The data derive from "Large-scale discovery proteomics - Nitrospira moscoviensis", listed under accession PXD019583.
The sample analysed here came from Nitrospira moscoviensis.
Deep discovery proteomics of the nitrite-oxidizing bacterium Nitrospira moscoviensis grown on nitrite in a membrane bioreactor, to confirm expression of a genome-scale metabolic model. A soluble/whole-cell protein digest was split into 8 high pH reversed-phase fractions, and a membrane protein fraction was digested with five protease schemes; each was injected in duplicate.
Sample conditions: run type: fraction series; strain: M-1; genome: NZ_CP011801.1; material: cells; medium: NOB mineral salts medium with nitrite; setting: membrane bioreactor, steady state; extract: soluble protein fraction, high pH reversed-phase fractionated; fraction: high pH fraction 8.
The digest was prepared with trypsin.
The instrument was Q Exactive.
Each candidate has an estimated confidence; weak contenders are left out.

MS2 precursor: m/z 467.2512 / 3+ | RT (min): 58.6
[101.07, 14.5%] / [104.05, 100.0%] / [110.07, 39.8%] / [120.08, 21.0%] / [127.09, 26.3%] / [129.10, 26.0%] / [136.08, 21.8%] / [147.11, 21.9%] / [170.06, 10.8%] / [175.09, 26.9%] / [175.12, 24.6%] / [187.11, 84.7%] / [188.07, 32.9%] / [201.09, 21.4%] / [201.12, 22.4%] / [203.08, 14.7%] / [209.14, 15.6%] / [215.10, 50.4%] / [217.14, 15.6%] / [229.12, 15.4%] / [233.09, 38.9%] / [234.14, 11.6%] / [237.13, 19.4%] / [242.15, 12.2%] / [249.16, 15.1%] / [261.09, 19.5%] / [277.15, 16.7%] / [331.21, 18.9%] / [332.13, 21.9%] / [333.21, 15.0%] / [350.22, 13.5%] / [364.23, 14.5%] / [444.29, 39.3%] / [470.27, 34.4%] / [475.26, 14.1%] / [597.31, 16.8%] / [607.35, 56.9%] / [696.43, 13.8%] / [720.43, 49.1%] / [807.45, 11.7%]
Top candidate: MEAMIQLIHVSK
Conf.: 99%
Mods: none | Elemental formula: C61H106N16O17S2 | Calculated monoisotopic mass: 1398.7363 Da | Error: -3.3 ppm | Share of listed intensity explained: 36% | Backbone bonds with an ion: 7 of 11 | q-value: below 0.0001 | Species: Nitrospira moscoviensis
Peak labels:
- 101.07: Q immonium
- 104.05: M immonium
- 110.07: H immonium
- 129.10: y1-H2O
- 147.11: y1
- 233.09: a2
- 234.14: y2
- 261.09: b2
- 332.13: b3
- 333.21: y3
- 350.22: IHV internal
- 364.23: LIH internal
- 470.27: y4
- 696.43: y6